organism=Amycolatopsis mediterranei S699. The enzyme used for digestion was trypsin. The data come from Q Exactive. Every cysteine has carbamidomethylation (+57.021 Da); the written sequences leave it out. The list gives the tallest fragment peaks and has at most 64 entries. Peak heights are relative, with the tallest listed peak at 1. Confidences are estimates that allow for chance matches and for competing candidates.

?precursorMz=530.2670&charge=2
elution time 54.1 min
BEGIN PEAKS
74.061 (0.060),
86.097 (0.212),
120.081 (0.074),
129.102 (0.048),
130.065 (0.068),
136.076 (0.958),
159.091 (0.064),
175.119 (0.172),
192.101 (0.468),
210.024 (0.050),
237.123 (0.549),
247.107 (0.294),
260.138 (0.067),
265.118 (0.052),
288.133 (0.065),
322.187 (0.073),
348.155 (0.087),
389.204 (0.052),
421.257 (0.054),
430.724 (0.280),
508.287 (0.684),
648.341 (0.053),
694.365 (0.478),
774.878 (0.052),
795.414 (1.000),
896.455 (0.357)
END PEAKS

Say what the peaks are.
175.119 is y1+ +R; 322.187 is y2+ +F; 421.257 is y3+ +V; 508.287 is y4+ +S; 694.365 is y5+ +W; 795.414 is y6+ +T; 896.455 is y7+ +T; 265.118 is b2+ +YT; 389.204 is y6-H2O++; 247.107 is b2-H2O+; 348.155 is b3-H2O+; 237.123 is a2+; 260.138 is int(TW-CO); 288.133 is int(TW); 74.061 is imm(T); 120.081 is imm(F); 136.076 is imm(Y); 159.091 is imm(W)

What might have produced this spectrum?
YTTWSVFR
Estimated confidence: secure, 99%
Also possible: none